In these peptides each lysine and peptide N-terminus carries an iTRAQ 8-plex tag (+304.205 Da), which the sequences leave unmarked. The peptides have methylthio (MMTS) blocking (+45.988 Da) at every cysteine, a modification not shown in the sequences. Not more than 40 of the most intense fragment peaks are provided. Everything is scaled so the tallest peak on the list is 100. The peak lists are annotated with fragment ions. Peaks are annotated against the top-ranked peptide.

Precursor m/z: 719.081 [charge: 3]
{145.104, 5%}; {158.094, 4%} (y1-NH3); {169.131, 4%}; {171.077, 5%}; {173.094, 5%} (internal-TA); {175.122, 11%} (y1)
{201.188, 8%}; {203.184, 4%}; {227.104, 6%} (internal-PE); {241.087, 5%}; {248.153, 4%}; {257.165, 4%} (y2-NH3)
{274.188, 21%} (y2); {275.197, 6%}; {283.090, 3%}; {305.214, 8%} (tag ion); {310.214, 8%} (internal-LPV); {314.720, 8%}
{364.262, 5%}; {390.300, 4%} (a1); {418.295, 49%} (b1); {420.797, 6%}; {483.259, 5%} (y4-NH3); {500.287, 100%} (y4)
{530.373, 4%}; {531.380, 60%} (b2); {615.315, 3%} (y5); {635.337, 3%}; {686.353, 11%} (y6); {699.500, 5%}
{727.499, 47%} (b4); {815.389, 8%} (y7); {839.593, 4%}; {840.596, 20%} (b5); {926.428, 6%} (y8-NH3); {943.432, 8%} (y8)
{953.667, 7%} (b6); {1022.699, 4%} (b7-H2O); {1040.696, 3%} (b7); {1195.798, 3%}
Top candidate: LLPVLLSTAQEADPEVR [99%]
Calculated monoisotopic mass: 2154.2203 Da; Cleavages seen: 13 of 16; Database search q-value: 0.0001; Source protein: Importin-4 (IPO4, Q8TEX9); Location: 900-916; Organism: Homo sapiens; Neutral mass: 2154.221 Da

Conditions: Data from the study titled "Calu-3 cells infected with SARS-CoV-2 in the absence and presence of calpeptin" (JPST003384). The sample analysed here came from Homo sapiens. Experimental condition: strain: Calu-3; material: cells. Cleavage enzyme: trypsin. Source instrument: TripleTOF 5600.